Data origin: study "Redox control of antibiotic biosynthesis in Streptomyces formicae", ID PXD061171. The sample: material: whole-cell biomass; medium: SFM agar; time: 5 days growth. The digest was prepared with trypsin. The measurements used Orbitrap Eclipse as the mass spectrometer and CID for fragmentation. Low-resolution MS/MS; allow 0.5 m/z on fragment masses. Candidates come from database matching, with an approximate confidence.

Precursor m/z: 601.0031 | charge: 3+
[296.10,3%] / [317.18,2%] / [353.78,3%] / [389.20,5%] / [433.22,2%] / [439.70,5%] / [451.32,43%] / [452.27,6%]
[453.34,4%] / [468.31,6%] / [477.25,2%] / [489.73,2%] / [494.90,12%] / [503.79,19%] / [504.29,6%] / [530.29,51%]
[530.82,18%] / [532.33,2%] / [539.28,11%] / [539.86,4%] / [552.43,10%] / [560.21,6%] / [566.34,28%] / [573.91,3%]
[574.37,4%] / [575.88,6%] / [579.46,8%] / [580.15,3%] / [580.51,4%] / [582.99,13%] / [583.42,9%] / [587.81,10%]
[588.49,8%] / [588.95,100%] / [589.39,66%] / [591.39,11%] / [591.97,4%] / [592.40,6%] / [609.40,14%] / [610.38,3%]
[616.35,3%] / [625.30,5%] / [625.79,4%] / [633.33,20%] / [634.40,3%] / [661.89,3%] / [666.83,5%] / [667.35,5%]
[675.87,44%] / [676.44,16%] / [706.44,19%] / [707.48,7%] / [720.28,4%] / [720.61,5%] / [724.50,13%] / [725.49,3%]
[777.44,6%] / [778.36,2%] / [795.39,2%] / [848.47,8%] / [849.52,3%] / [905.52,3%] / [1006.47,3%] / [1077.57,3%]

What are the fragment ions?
[(451.32, "y1 +K[+304.2071]"), (552.43, "y2 +T"), (609.40, "y3 +G"), (724.50, "y4 +D"), (795.39, "y5 +A"), (477.25, "y7^2 +GT"), (633.33, "b3 +[+304.2071]-QTV"), (848.47, "b5 +SQ"), (905.52, "b6 +G"), (1006.47, "b7 +T"), (503.79, "b7^2"), (1077.57, "b8 +A"), (539.28, "b8^2"), (675.87, "b11^2 +DGT"), (591.39, "y3-18"), (706.44, "y4-18"), (777.44, "y5-18"), (494.90, "b7-18^2"), (530.29, "b8-18^2"), (587.81, "b9-18^2"), (452.27, "y1 13C"), (610.38, "y3 13C"), (725.49, "y4 13C"), (778.36, "y5-18 13C"), (849.52, "b5 13C")]

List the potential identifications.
{"[+304.2071]-QTVSQGTADGTK[+304.2071]": "99%"}

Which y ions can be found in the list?
y1, y2, y3, y4, y5 and y7.

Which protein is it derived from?
Collagen alpha 1(I) chain (KY5_5320c, A0A291QFK4), residues 109 to 120.

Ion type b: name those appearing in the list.
b3, b5, b6, b7, b8 and b11.

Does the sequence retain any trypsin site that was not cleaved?
No, none.